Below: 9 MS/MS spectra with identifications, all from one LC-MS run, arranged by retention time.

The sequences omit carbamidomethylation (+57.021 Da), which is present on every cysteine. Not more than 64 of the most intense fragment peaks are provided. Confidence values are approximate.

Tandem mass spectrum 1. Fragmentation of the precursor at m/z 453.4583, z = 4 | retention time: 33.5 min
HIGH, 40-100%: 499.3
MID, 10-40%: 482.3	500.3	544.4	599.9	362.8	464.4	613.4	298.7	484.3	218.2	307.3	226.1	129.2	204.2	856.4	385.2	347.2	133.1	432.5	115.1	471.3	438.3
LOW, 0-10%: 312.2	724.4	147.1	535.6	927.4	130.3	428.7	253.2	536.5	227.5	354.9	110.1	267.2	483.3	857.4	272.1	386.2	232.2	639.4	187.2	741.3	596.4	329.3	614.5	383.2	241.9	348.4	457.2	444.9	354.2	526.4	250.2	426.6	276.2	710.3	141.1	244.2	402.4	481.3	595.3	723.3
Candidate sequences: {"LRDNPQCADQEHEAK": "firm, 99%"}
Calculated monoisotopic mass: 1809.8064 Da
Peak annotations:
  499.3 b4
  482.3 b4-NH3
  500.3 b4 isotope
  544.4 y9²⁺
  599.9 b10²⁺
  362.8 b6²⁺
  464.4 y8²⁺
  613.4 y5
  298.7 b5²⁺
  484.3 y4
  218.2 y2
  307.3 y5²⁺
  129.2 y1-H2O
  856.4 y7
  385.2 b3
  347.2 y3
  438.3 y11³⁺
  724.4 b6 or y6-NH3
  147.1 y1
  927.4 y8
  428.7 y7²⁺
  253.2 b2-NH3
  110.1 immonium H
  483.3 b4-NH3 isotope
  857.4 y7 isotope
  741.3 y6
  596.4 b5
  614.5 y5 isotope
  250.2 b4²⁺
  481.3 b4-H2O
  595.3 y5-H2O

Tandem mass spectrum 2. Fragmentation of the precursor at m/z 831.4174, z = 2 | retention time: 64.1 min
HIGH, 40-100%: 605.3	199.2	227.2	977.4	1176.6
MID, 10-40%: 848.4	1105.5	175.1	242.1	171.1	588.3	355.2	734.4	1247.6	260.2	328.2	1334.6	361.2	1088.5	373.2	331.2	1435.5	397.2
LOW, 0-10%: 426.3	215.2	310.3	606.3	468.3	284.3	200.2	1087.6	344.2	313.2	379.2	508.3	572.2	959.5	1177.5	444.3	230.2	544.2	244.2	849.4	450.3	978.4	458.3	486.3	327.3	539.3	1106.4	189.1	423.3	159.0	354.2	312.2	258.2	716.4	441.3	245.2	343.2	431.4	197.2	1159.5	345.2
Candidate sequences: {"LLTSAAQENEPFWR": "firm, 99%"}
Calculated monoisotopic mass: 1660.8209 Da
Peak annotations:
  605.3 y4
  199.2 a2
  227.2 b2
  977.4 y7
  1176.6 y9
  848.4 y6
  1105.5 y8
  175.1 y1
  588.3 y4-NH3
  734.4 y5
  1247.6 y10
  328.2 b3
  1334.6 y11
  361.2 y2
  1088.5 y8-NH3
  1435.5 y12
  397.2 b4-H2O
  310.3 b3-H2O
  606.3 y4 isotope
  468.3 b5-H2O
  1087.6 y8-H2O
  344.2 y2-NH3
  508.3 y3
  959.5 y7-H2O
  1177.5 y9 isotope
  544.2 y8-H2O²⁺
  849.4 y6 isotope
  978.4 y7 isotope
  458.3 a5
  486.3 b5
  539.3 b6-H2O
  1106.4 y8 isotope
  159.0 immonium W
  716.4 y5-H2O
  343.2 y2-H2O
  1159.5 y9-NH3

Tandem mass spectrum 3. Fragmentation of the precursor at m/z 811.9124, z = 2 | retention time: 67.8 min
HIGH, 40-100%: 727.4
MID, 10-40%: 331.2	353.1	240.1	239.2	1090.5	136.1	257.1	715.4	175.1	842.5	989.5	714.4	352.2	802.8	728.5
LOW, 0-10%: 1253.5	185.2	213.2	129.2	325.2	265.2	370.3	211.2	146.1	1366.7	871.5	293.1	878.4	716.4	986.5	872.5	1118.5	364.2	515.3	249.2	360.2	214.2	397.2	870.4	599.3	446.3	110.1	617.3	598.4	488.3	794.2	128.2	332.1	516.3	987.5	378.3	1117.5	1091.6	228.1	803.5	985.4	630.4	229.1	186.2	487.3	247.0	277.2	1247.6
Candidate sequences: {"QQLYTFDPALDGVR": "firm, 99%"}
Calculated monoisotopic mass: 1621.8100 Da
Peak annotations:
  727.4 y7
  331.2 y3
  353.1 b3-NH3
  240.1 b2-NH3
  239.2 b2-H2O
  1090.5 y10
  136.1 immonium Y
  257.1 b2
  175.1 y1
  842.5 y8
  989.5 y9
  352.2 b3-H2O
  802.8 p-H2O²⁺
  728.5 y7 isotope
  1253.5 y11
  370.3 b3
  1366.7 y12
  878.4 b7-H2O
  364.2 y7²⁺
  515.3 b4-H2O
  446.3 y4
  617.3 b5-NH3
  1091.6 y10 isotope
  630.4 y6

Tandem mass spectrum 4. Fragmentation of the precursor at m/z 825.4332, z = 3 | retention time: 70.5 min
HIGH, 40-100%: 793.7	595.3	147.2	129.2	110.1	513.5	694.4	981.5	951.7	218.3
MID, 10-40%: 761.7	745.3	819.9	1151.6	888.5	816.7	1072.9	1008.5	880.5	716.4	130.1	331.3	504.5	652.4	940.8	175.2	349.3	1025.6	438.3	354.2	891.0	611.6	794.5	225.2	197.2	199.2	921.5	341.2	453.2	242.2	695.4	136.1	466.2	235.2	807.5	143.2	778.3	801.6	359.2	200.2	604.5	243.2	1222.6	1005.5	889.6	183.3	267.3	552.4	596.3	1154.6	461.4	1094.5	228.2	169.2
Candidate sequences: {"AAVSHEVVQSQALEHSVELELAK": "firm, 99%"}
Calculated monoisotopic mass: 2473.2813 Da
Peak annotations:
  793.7 b15²⁺
  595.3 b6
  147.2 y1
  129.2 y1-H2O
  110.1 immonium H
  513.5 y9²⁺
  694.4 b7
  951.7 b18²⁺
  218.3 y2
  745.3 y20³⁺
  888.5 y8
  1072.9 b20²⁺
  716.4 b14-H2O²⁺ or y19³⁺
  331.3 y3
  940.8 y17²⁺
  1025.6 y9
  891.0 y16²⁺
  921.5 b9
  242.2 b3
  695.4 b7 isotope
  466.2 b5
  143.2 b2
  778.3 y21³⁺
  801.6 y7
  604.5 b12²⁺
  1005.5 y18²⁺
  889.6 y8 isotope
  596.3 b6 isotope
  1154.6 y10
  461.4 b9²⁺

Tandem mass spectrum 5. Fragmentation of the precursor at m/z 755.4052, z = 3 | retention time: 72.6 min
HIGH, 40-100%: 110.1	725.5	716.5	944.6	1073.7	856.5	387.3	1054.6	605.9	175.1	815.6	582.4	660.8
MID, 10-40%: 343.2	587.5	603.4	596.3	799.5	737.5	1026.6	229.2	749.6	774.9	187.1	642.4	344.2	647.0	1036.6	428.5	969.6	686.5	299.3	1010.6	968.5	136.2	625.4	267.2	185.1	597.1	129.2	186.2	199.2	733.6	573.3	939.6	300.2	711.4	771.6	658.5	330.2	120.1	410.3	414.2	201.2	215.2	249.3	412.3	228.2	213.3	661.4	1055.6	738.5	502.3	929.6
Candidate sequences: {"GERPFVLGPTHEEVITDLVR": "firm, 99%"}
Calculated monoisotopic mass: 2263.1961 Da
Peak annotations:
  110.1 immonium H
  725.5 b13²⁺
  716.5 y6
  944.6 y8
  1073.7 y9
  856.5 b8
  387.3 y3
  1054.6 b10
  605.9 y10²⁺
  175.1 y1
  815.6 y7
  660.8 b12²⁺
  343.2 b3
  587.5 b11-H2O²⁺ or b5
  603.4 y5
  596.3 b11²⁺
  799.5 b7
  749.6 p-H2O³⁺
  774.9 b14²⁺
  187.1 b2
  1036.6 b10-H2O or b19-H2O²⁺
  686.5 b6
  733.6 y13²⁺
  939.6 b17²⁺
  120.1 immonium F
  412.3 a4
  502.3 y4

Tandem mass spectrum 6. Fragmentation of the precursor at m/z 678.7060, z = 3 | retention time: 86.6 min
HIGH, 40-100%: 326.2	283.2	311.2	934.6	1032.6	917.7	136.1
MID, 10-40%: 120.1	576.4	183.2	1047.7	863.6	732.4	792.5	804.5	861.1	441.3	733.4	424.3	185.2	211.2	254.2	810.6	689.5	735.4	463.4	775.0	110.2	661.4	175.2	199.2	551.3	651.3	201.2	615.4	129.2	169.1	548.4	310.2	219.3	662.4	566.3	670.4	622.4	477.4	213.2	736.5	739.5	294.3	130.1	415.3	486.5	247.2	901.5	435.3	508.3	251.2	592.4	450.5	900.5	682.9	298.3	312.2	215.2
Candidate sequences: {"IRVDTFPAASQLINTLM[Oxidation]K": "firm, 99%"}
Calculated monoisotopic mass: 2033.0979 Da
Peak annotations:
  120.1 immonium F
  732.4 b6
  185.2 b3²⁺
  735.4 y6
  129.2 y1-H2O
  622.4 y5
  477.4 b9-H2O²⁺
  294.3 y2
  415.3 b7²⁺
  486.5 b9²⁺
  508.3 y4
  900.5 b8

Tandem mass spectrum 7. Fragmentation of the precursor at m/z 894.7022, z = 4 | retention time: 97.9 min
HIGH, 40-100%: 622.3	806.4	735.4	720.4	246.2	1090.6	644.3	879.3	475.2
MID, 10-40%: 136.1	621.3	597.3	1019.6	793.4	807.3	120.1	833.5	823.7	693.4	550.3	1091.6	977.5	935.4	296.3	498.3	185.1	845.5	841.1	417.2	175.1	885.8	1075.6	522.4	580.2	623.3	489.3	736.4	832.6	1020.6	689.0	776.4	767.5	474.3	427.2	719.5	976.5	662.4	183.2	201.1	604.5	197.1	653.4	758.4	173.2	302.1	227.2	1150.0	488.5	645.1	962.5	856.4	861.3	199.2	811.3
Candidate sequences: {"ILSHVAVLEGAPPLSEHWTLFDNNEALFNDAR": "firm, 99%"}
Calculated monoisotopic mass: 3574.7845 Da
Peak annotations:
  622.3 y5
  806.4 y7
  735.4 y6
  720.4 b7
  246.2 y2
  1090.6 b11
  475.2 y4
  621.3 b6
  1019.6 b10 or b19²⁺
  807.3 y7 isotope
  120.1 immonium F
  833.5 b8
  550.3 b5
  1091.6 b11 isotope
  935.4 y8
  296.3 b3-H2O
  417.2 b8²⁺
  175.1 y1
  623.3 y5 isotope
  736.4 y6 isotope
  227.2 b2
  962.5 b9
  199.2 a2

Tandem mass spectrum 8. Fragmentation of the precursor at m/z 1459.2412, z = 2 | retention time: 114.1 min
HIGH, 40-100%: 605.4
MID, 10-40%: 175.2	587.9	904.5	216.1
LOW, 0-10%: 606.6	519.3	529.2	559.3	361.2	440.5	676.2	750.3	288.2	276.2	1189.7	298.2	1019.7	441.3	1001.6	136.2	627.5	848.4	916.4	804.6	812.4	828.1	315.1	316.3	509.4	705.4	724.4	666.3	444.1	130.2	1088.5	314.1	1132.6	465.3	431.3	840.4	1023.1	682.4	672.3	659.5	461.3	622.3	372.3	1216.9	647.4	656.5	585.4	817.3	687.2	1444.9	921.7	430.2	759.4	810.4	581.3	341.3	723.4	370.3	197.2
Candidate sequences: {"SQLEAFQTAAQQISPQGLDSLVPFWR": "good, 90%"}
Calculated monoisotopic mass: 2916.4770 Da
Peak annotations:
  605.4 y4
  175.2 y1
  904.5 y7
  216.1 b2
  606.6 y4 isotope
  529.2 b5
  361.2 y2
  676.2 b6
  1189.7 y10
  1019.7 y8
  1001.6 y8-H2O
  804.6 b7
  1132.6 y9
  659.5 b6-NH3
  430.2 a4

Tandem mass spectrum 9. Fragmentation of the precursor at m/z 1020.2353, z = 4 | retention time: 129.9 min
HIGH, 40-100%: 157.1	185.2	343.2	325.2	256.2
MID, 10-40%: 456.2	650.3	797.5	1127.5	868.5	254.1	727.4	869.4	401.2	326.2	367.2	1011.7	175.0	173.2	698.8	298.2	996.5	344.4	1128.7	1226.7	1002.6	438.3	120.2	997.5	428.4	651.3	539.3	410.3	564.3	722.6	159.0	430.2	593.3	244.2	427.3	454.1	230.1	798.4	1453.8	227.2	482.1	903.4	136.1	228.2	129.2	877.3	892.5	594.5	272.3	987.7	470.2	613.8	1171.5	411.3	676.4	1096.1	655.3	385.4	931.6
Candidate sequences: {"ALASIEDFNDAFGTHFSDEEVDTIGGLVMQAFGHLPAR": "good, 90%"}
Calculated monoisotopic mass: 4076.9214 Da
Peak annotations:
  157.1 a2 or y1-H2O
  185.2 b2
  343.2 y3 or b4
  325.2 y3-H2O or b4-H2O
  256.2 b3
  456.2 y4 or b5
  650.3 y6
  797.5 y7
  1127.5 y10
  868.5 y8
  175.0 y1
  996.5 y9
  1128.7 y10 isotope
  1226.7 y11
  438.3 b5-H2O or y4-H2O
  120.2 immonium F
  651.3 y6 isotope
  564.3 y10²⁺
  593.3 y5
  798.4 y7 isotope
  1453.8 y14
  613.8 y11²⁺
  1171.5 y22²⁺

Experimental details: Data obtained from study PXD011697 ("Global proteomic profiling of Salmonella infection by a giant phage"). Sample details: organism: Salmonella enterica serovar Typhimurium; material: cells; medium: M9CA medium with glucose. enzyme=trypsin. These spectra were measured on Orbitrap Fusion Lumos. MS2 resolution: low (0.5 m/z tolerance).